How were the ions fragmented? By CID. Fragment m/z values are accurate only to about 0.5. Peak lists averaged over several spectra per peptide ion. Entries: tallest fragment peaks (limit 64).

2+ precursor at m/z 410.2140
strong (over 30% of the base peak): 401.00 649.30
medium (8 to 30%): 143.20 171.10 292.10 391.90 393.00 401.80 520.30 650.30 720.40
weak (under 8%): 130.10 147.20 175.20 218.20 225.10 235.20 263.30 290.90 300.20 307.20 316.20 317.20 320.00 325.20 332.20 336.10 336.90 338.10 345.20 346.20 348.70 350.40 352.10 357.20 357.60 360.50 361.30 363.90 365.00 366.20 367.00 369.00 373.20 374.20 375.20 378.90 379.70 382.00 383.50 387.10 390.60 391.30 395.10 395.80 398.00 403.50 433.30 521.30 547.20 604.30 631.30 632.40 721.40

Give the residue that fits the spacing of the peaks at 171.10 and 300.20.
Delta = 129.10; match: glutamate (E) (residue mass 129.04).

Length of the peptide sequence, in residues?
It contains 8 residues.

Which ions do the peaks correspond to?
147.20 → y1 +K
218.20 → y2 +A
332.20 → y3 +N
433.30 → y4 +T
520.30 → y5 +S
649.30 → y6 +E
720.40 → y7 +A
171.10 → b2 +VA
300.20 → b3 +E
631.30 → y6-H2O
143.20 → a2
401.00 → precursor-H2O^2
521.30 → y5 M+1
650.30 → y6 M+1
721.40 → y7 M+1

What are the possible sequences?
VAESTNAK [99%]

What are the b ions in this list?
b2 and b3.

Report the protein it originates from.
Probable acetolactate synthase small subunit (SPBC14C8.04, O60086), residues 177 to 184.